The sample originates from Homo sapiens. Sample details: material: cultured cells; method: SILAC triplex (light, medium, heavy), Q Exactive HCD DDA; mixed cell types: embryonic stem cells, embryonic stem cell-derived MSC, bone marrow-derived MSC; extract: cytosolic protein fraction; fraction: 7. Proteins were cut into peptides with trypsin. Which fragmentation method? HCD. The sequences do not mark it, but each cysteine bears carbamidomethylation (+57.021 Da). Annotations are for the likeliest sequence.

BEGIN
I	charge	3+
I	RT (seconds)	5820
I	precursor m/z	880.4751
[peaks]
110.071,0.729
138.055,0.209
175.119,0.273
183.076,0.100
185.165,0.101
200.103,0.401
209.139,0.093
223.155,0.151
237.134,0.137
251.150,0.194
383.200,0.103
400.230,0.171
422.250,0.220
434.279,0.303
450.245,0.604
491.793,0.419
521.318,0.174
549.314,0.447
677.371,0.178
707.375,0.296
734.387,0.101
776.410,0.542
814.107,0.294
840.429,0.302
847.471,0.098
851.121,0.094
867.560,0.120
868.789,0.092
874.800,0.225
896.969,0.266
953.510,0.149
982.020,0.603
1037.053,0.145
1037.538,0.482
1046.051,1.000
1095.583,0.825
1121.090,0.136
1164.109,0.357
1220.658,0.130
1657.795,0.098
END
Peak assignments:
- 1046.05: y19++
- 1095.58: y20++
- 110.07: imm. H
- 450.25: b4
- 982.02: y18++
- 776.41: y21+++
- 1037.54: y19-NH3++
- 549.31: b5
- 491.79: y8++
- 200.10: b2
- 1164.11: y21++
- 434.28: y7++
- 840.43: y15++
- 707.38: y13++
- 814.11: y22+++
- 175.12: y1
- 896.97: y16++
- 874.80: prec-NH3+++
- 422.25: a4
- 251.15: LH internal
- 677.37: b6
- 521.32: a5
- 400.23: y3
- 223.16: LH-CO internal
- 953.51: y17++
- 1037.05: y19-H2O++
- 237.13: HV internal
- 1220.66: y22++
- 383.20: y3-NH3
- 734.39: b7
- 183.08: b2-NH3
- 847.47: b8
- 209.14: HV-CO internal
Peptide candidates:
1. AQLHVQGLLHEAGSTDDRIVVPQR [very strong, 99%]
Modified residues: none; Molecular formula: C113H187N37O36; Theoretical neutral mass: 2638.3939 Da; Explained intensity: 93%; Bond coverage: 13 of 23; Protein: Protein spinster homolog 1 (SPNS1, Q9H2V7); Location: 492-515; Protein's organism: Homo sapiens